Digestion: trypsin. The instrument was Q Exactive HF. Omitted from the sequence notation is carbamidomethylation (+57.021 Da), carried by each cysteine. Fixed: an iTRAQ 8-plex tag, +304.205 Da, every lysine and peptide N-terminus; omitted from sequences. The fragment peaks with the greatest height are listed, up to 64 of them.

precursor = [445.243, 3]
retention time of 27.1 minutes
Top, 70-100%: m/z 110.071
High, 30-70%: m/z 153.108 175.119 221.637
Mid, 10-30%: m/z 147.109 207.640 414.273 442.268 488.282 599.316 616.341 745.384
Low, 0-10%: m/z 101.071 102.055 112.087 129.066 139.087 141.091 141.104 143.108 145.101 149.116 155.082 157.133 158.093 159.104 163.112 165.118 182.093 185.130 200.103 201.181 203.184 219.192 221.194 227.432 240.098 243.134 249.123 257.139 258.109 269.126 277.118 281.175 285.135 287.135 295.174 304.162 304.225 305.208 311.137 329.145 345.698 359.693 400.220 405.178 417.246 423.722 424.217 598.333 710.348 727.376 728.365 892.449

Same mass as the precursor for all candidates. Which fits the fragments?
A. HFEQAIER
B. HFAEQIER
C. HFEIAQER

Best fit: A
In terms of matched b and y ions, the counts are 12 for A, 8 for B and 9 for C.

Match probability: 0.99
Explained peaks: {"101.071": "imm. Q", "102.055": "imm. E", "110.071": "imm. H", "112.087": "imm. R-NH3", "157.133": "internal AI-CO", "158.093": "y1-NH3", "175.119": "y1", "185.130": "internal AI", "200.103": "internal QA", "221.637": "b1²⁺", "240.098": "internal EQ-H2O", "243.134": "internal IE", "249.123": "internal FE-CO", "258.109": "internal EQ", "277.118": "internal FE", "287.135": "y2-NH3", "295.174": "b2²⁺", "304.162": "y2", "311.137": "internal EQA-H2O", "329.145": "internal EQA", "359.693": "b3²⁺", "400.220": "y3-NH3", "405.178": "internal FEQ", "414.273": "a1", "417.246": "y3", "423.722": "b4²⁺", "442.268": "b1", "488.282": "y4", "598.333": "y5-H2O", "599.316": "y5-NH3", "616.341": "y5", "727.376": "y6-H2O", "728.365": "y6-NH3", "745.384": "y6", "892.449": "y7"}